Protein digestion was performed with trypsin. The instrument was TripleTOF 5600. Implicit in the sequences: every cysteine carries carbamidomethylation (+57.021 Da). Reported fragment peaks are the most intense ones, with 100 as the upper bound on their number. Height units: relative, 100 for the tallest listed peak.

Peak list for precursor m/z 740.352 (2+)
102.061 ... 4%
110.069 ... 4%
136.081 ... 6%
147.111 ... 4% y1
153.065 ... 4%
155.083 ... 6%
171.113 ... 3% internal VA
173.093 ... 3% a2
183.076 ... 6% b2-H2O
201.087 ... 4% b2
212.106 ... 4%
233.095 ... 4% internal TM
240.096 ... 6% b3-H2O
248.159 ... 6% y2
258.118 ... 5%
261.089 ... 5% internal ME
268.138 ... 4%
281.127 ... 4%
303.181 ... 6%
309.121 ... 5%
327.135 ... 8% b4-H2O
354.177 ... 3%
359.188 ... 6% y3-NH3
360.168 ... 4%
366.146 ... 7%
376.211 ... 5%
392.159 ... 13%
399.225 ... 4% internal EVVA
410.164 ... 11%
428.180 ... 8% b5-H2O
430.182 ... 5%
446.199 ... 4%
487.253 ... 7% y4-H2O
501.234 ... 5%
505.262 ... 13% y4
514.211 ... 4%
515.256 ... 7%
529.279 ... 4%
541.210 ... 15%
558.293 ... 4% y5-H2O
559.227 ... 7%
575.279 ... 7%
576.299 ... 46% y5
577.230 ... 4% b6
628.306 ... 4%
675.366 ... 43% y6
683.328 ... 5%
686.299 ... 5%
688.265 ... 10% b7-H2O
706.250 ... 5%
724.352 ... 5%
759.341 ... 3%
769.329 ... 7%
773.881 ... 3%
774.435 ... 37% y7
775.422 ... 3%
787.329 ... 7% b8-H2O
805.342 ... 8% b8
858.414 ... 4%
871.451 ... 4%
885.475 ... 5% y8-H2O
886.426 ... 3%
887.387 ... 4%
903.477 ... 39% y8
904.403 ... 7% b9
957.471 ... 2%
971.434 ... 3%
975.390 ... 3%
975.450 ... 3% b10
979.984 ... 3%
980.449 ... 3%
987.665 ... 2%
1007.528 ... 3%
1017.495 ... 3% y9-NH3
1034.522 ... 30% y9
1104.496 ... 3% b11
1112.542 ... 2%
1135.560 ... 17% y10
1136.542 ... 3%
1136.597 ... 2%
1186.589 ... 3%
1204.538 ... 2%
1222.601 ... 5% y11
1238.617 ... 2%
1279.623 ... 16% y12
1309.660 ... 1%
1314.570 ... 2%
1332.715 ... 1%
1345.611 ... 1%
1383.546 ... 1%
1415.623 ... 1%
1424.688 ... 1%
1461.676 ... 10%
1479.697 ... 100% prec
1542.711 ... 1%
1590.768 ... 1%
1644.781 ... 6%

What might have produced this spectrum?
EAGSTMEVVAEQTK (confidence 99%)